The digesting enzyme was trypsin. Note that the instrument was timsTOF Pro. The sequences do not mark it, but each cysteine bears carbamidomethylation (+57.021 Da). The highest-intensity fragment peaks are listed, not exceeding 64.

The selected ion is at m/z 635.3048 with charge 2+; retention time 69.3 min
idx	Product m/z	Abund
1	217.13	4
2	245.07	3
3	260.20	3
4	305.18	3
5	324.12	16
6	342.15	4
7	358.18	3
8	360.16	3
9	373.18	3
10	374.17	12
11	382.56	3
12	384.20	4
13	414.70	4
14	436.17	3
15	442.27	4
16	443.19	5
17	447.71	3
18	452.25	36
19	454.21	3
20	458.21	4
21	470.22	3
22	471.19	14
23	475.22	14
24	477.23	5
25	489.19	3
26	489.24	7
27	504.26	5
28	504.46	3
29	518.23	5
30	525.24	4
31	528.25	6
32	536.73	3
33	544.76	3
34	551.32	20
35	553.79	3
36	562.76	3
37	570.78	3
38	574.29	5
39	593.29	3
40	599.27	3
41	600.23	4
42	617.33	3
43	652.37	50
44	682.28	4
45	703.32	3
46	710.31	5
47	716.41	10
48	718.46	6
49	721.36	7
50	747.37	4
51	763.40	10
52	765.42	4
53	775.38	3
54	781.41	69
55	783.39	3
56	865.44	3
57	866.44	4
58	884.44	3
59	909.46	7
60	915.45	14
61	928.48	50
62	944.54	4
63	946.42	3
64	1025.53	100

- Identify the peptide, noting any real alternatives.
  EDPFETVFSAK, probability 0.99

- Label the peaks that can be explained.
  305.18 y3+, 452.25 y4+, 551.32 y5+, 652.37 y6+, 781.41 y7+, 928.48 y8+, 1025.53 y9+, 570.78 y10++, 489.19 b4+, 763.40 y7-H2O+, 504.26 y9-H2O++, 324.12 b3-H2O+, 471.19 b4-H2O+, 600.23 b5-H2O+, 374.17 internal-PFE, 475.22 internal-PFET, 477.23 internal-FETV

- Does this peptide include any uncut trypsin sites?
  No missed cleavages.